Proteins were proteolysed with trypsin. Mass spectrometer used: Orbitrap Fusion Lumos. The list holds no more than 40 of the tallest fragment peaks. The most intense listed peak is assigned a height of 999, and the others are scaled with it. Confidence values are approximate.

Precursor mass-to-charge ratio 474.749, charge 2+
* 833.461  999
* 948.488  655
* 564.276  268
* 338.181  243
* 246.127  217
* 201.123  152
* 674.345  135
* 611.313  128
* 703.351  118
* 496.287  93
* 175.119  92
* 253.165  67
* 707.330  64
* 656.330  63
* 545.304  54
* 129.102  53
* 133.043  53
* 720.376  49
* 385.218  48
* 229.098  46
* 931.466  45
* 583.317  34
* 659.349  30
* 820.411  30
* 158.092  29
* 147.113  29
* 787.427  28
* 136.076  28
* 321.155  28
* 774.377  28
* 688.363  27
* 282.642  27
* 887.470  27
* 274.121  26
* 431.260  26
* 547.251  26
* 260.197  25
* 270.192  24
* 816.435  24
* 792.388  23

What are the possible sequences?
DIRPEYR
Match probability: 99%

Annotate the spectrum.
136.076	imm Y
158.092	y_1-NH3
175.119	y_1
201.123	a_2
270.192	IR internal
282.642	y_4^2+
321.155	y_2-NH3
338.181	y_2
385.218	b_3
496.287	IRPE internal
547.251	y_4-NH3
564.276	y_4
583.317	a_5
611.313	b_5
703.351	y_5-NH3
720.376	y_5
774.377	b_6
816.435	y_6-NH3
833.461	y_6
948.488	prec

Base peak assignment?
The peak at m/z 833.461 is the ion y_6, which here means the last 6 residues (IRPEYR), charge 1+.

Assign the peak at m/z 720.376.
m/z 720.376 corresponds to y_5, i.e. the last 5 residues (RPEYR), charge 1+.

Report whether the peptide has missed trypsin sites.
Count: 0.

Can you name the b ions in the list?
b3, b5 and b6.